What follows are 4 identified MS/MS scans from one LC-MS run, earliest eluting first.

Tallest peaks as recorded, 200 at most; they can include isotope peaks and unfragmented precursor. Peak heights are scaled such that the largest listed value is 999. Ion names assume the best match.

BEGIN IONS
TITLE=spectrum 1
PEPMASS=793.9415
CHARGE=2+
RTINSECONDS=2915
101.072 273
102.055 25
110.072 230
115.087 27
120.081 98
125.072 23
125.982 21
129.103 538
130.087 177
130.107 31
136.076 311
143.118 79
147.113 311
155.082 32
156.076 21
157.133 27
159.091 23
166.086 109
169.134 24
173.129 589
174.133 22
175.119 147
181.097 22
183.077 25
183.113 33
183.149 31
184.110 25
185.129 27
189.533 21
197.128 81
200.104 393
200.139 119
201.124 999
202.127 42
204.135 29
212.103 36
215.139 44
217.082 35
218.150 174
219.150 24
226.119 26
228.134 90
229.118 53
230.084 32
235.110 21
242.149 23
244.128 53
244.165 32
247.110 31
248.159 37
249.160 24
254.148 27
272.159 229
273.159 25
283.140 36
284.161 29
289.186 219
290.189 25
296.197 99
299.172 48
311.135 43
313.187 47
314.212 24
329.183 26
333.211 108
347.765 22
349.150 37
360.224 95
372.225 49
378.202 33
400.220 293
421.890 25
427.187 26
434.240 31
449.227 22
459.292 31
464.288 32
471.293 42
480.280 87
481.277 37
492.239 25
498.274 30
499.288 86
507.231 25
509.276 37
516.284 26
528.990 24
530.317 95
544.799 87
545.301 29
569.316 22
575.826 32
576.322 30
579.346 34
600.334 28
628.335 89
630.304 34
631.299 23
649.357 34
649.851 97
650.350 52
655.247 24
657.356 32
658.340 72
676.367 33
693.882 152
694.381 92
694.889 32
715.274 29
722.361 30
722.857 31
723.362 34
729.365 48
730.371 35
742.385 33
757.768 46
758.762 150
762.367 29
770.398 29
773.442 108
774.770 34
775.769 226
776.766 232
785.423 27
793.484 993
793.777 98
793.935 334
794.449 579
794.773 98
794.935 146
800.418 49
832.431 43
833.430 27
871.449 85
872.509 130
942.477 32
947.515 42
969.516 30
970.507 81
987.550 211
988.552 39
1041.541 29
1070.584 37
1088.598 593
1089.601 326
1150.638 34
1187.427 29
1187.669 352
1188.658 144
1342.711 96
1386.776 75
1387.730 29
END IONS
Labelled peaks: 147.11 y1; 218.15 y2; 289.19 y3; 360.22 y4; 459.29 y5; 773.44 y8; 872.51 y9; 987.55 y10; 1088.60 y11; 544.80 y11 2+; 1187.67 y12; 1386.78 y14; 693.88 y14 2+; 201.12 b2; 272.16 b3; 400.22 b4; 499.29 b5; 600.33 b6; 649.85 b13 2+; 129.10 y1-H2O; 130.09 y1-NH3; 200.14 y2-H2O; 970.51 y10-NH3; 1070.58 y11-H2O; 649.36 y13-H2O 2+; 183.11 b2-H2O; 254.15 b3-H2O; 481.28 b5-H2O; 676.37 b14-H2O 2+; 173.13 a2; 244.17 a3; 372.23 a4; 471.29 a5; 785.42 p-NH3 2+; 157.13 LA-CO internal; 185.13 LA internal; 200.10 AQ internal; 217.08 TD internal; 228.13 QV internal; 242.15 AVA internal; 244.13 DK internal; 299.17 AQV internal; 313.19 LAQ internal; 329.18 QVT internal; 101.07 immonium Q; 130.11 y1-H2O isotope; 174.13 a2 isotope; 202.13 b2 isotope; 290.19 y3 isotope; 545.30 y11 2+ isotope; 650.35 b13 2+ isotope; 694.38 y14 2+ isotope; 694.89 y14 2+ 2nd isotope; 988.55 y10 isotope; 1089.60 y11 isotope
Match: SLAQVTDVDKAVAAAK
P(correct): 0.99

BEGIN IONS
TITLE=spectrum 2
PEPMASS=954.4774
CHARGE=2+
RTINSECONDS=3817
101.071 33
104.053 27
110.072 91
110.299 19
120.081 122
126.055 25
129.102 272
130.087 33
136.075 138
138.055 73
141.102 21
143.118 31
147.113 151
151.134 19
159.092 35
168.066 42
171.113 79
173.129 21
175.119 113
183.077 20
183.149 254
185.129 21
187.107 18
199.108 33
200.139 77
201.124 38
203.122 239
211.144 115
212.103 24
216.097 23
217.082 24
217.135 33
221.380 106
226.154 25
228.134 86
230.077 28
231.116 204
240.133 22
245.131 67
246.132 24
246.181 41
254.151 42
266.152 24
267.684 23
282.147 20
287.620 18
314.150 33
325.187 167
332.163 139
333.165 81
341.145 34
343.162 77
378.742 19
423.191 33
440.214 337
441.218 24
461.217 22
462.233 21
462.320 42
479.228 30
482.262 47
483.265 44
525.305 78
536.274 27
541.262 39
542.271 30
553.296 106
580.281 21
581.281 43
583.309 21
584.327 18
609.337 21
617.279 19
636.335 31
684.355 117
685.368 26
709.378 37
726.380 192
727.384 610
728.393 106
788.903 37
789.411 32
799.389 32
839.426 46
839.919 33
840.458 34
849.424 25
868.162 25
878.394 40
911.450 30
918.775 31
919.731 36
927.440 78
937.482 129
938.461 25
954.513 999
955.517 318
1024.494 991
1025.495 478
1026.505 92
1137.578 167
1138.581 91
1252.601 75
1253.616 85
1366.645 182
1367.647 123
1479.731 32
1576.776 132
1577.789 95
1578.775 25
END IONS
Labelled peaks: 147.11 y1; 246.18 y2; 583.31 y5; 684.36 y6; 799.39 y7; 927.44 y9; 1024.49 y10; 1137.58 y11; 1252.60 y12; 1366.65 y13; 1479.73 y14; 1576.78 y15; 788.90 y15 2+; 839.43 y16 2+; 231.12 b2; 332.16 b3; 129.10 y1-H2O; 130.09 y1-NH3; 314.15 b3-H2O; 203.12 a2; 325.19 PIN internal; 341.15 PGAD internal; 343.16 IND internal; 440.21 PIND internal; 553.30 PINDL internal; 104.05 immonium M; 136.08 immonium Y; 441.22 PIND internal isotope; 789.41 y15 2+ isotope; 1025.50 y10 isotope; 1026.51 y10 2nd isotope; 1138.58 y11 isotope; 1367.65 y13 isotope; 1577.79 y15 isotope
Match: MVTPINDLPGADTSSYVK
P(correct): 0.99

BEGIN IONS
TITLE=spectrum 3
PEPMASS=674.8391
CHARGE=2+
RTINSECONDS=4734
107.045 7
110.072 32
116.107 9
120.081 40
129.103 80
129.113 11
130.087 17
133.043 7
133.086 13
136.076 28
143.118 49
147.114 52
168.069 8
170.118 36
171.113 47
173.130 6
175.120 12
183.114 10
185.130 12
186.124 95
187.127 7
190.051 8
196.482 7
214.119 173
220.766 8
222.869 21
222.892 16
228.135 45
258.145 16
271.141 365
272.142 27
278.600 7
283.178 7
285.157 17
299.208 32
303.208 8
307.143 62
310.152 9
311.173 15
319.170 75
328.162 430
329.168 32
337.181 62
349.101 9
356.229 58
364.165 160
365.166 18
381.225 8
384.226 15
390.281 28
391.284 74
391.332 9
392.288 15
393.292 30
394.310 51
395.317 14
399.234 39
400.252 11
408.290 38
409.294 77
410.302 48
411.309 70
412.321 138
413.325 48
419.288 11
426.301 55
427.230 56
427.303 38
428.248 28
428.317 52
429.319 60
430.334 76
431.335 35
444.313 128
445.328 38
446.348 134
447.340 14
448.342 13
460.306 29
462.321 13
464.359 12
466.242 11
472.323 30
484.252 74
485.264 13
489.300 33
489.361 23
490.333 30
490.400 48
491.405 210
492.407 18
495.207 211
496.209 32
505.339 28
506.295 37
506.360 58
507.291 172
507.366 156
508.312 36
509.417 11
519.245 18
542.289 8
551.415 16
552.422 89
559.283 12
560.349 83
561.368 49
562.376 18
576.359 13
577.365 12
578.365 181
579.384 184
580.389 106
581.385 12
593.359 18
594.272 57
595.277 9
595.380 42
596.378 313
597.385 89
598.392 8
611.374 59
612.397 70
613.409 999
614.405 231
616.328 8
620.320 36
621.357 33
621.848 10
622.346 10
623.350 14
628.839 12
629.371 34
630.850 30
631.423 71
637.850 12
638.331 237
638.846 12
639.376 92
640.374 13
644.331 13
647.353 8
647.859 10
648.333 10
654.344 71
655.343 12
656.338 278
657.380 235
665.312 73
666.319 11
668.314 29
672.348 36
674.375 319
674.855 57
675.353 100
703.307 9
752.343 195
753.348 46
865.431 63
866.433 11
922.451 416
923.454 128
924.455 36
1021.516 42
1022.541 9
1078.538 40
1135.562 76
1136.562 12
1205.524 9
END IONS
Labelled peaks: 147.11 y1; 307.14 y2; 364.17 y3; 495.21 y4; 594.27 y5; 665.31 y6; 752.34 y7; 865.43 y8; 922.45 y9; 1021.52 y10; 1078.54 y11; 1135.56 y12; 214.12 b2; 271.14 b3; 328.16 b4; 427.23 b5; 484.25 b6; 129.10 y1-H2O; 130.09 y1-NH3; 559.28 y12-H2O 2+; 310.15 b4-H2O; 466.24 b6-H2O; 186.12 a2; 399.23 a5; 228.14 LGG internal; 258.15 GLS internal; 349.10 MGC(cam) internal; 133.04 immonium C(cam); 187.13 a2 isotope; 272.14 b3 isotope; 329.17 b4 isotope; 365.17 y3 isotope; 496.21 y4 isotope; 595.28 y5 isotope; 666.32 y6 isotope; 753.35 y7 isotope; 866.43 y8 isotope; 923.45 y9 isotope; 924.46 y9 2nd isotope; 1136.56 y12 isotope
Match: (carb)-GLGGVGLSAVMGC(cam)K
P(correct): 0.99

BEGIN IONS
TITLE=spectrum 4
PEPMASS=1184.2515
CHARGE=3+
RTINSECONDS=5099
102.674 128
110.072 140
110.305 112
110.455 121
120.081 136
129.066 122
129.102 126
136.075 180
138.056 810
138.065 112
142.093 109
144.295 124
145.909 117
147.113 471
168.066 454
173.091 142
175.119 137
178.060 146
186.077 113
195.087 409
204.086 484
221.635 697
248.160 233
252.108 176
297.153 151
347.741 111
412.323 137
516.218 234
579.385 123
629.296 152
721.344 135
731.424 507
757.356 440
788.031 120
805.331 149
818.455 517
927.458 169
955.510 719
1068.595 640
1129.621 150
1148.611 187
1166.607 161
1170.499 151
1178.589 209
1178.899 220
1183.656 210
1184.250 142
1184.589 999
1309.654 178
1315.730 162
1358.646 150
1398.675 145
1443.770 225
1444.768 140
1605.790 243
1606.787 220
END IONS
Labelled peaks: 147.11 y1; 248.16 y2; 731.42 y7; 818.46 y8; 955.51 y9; 1068.60 y10; 1443.77 y13; 195.09 b2; 252.11 b3; 516.22 b5; 629.30 b6; 757.36 b7; 927.46 b9; 129.10 y1-H2O; 173.09 AT internal; 110.07 immonium H; 120.08 immonium F; 136.08 immonium Y; 1444.77 y13 isotope
Match: GHGTYLQGLETEATYDAATQEFVIHSPTLTATK
P(correct): 0.90

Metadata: Origin (species): Homo sapiens. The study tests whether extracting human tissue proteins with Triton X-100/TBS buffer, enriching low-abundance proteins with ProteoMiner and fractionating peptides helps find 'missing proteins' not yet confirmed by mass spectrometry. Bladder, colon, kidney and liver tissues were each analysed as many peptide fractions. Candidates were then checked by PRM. The sample: material: liver tissue; method: LC-MS/MS, Q Exactive HF. Tandem mass spectra were obtained by HCD.